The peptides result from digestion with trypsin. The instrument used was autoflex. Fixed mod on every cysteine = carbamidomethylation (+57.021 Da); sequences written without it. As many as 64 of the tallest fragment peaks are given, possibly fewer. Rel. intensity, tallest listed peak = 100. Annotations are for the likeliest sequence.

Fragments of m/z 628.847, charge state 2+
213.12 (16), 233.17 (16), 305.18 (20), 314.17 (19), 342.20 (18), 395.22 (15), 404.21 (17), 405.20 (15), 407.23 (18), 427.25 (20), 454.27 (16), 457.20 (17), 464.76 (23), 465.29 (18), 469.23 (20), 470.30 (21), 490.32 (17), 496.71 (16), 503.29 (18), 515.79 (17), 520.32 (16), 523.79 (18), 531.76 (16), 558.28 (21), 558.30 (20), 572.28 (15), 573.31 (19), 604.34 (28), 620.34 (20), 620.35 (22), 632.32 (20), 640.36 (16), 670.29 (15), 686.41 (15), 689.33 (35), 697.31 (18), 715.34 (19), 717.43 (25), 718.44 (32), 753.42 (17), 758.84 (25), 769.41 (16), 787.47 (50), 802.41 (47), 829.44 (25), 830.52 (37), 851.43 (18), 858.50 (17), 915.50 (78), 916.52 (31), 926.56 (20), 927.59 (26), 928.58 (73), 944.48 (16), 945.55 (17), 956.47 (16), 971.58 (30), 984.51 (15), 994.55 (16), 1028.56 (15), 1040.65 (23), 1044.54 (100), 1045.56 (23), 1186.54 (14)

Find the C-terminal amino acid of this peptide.
Residue: lysine (K).

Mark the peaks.
395.22: y3 | 558.30: y4 | 689.33: y5 | 802.41: y6 | 915.50: y7 | 1044.54: y8 | 342.20: b3 | 620.34: prec-NH3++

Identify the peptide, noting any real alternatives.
VLELLMYFTK (confidence 99%)

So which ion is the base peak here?
That's y8 at m/z 1044.54, in other words the last 8 residues (ELLMYFTK), charge 1+.

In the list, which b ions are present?
b3.

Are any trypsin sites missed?
There are none.